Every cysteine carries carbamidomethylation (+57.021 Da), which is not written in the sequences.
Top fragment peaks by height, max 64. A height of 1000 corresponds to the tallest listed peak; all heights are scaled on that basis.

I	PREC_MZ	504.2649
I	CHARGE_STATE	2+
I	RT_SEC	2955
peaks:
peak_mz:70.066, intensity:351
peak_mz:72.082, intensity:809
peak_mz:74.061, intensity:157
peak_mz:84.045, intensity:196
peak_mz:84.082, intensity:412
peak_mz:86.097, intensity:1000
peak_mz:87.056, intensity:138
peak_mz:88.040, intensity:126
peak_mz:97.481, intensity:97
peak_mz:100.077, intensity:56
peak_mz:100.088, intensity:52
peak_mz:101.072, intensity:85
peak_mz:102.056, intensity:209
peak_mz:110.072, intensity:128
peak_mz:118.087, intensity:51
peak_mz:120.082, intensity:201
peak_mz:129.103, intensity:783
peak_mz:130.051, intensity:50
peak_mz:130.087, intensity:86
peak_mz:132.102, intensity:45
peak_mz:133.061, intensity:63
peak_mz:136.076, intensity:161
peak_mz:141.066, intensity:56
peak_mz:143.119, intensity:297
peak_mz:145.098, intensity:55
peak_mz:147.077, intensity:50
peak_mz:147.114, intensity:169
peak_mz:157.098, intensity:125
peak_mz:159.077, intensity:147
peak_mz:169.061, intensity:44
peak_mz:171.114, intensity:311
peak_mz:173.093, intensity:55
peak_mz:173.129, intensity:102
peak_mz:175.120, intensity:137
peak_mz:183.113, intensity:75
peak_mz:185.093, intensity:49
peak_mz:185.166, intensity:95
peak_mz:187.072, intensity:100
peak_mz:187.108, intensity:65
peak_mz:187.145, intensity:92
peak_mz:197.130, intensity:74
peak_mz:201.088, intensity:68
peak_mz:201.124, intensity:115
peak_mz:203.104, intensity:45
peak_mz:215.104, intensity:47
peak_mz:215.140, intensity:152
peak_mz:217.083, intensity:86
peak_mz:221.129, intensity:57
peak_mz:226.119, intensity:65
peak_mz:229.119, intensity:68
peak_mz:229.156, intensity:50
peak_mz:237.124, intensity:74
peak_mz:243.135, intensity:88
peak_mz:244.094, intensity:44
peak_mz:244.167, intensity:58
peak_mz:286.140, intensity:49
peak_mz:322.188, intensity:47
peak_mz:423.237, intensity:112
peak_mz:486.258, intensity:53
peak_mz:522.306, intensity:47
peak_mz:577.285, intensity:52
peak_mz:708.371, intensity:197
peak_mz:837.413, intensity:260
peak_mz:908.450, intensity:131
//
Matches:
  VAEGEVTFR, probability 99%
Theoretical neutral mass: 1006.5084 Da
Share of listed intensity explained: 34%
Cleavages seen: 7 of 8
Specificity: one end was not made by the enzyme
Ions assigned: 72.08 -> Imm-V | 171.11 -> b2 | 143.12 -> a2 | 837.41 -> y7 | 102.06 -> Imm-E | 120.08 -> Imm-F | 708.37 -> y6 | 84.05 -> Imm-E-18 | 74.06 -> Imm-T | 175.12 -> y1 | 908.45 -> y8 | 423.24 -> y3 | 286.14 -> int GEV | 522.31 -> y4 | 322.19 -> y2

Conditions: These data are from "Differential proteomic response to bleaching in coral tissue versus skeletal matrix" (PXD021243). The sample: organism: Montipora capitata; material: skeletal matrix; treatment: non-bleached. Digestion enzyme: trypsin. Data were collected with HCD fragmentation on Q Exactive.